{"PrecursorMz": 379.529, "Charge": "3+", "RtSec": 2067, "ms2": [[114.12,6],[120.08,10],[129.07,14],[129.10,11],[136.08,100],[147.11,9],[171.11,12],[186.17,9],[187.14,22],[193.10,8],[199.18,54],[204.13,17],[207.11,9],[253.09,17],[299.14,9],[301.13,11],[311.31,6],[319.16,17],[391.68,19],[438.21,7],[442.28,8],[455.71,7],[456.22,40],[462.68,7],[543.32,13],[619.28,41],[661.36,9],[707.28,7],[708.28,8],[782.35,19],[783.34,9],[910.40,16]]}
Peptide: LLGAYYHDGK
Estimated probability: 99%
Modifications: none | Molecular formula: C53H77N13O15 | Calculated monoisotopic mass: 1135.5662 Da | Backbone bonds with an ion: 7 of 9 | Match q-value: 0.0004 | Precursor neutral mass: 1135.565 Da | Stretches of unproven order: G3-A4
Labelled peaks: [(147.11, "y(1)"), (204.13, "y(2)"), (319.16, "y(3)"), (456.22, "y(4)"), (619.28, "y(5)"), (782.35, "y(6)"), (391.68, "y(6)++"), (910.40, "y(8)"), (455.71, "y(8)++"), (129.10, "y(1)-H2O"), (438.21, "y(4)-H2O"), (199.18, "a(2)"), (129.07, "internal GA"), (171.11, "internal LG"), (253.09, "internal HD"), (301.13, "internal YH"), (136.08, "Y immonium")]

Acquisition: In terms of species, the sample is from Homo sapiens. Conditions of this sample: material: laser-microdissected kidney biopsy tissue (FFPE); clinical group: idiopathic nephrotic syndrome. The protease here was trypsin. Spectra from Orbitrap Exploris 480, fragmentation method HCD.